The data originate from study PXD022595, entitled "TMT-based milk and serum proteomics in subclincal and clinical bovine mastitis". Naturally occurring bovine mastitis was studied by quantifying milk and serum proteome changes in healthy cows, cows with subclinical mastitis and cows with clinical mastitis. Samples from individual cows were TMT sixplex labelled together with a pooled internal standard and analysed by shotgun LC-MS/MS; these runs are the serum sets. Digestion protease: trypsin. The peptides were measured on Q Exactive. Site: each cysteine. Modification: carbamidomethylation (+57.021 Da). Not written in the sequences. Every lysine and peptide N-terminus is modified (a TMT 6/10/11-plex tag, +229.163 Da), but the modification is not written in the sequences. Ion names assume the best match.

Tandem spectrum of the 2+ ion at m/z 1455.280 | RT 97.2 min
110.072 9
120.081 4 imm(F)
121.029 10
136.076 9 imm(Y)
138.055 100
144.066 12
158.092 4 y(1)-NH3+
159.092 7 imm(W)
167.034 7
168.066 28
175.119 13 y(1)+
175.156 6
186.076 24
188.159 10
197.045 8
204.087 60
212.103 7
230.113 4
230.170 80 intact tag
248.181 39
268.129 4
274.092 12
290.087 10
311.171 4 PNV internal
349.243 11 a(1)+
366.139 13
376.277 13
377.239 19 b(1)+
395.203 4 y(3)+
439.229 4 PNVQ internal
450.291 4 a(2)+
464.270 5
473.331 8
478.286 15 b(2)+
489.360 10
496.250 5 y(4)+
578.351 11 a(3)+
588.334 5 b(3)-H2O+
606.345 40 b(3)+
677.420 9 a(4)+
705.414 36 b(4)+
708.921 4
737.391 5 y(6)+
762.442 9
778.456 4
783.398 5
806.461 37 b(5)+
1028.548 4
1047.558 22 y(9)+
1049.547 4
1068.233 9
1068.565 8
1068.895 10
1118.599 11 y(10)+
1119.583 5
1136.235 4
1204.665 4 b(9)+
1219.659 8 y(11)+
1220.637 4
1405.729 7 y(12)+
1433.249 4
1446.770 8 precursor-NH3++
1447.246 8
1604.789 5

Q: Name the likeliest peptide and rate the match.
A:
  FTQVTPTSLTAQWTAPNVQLTGYR 90%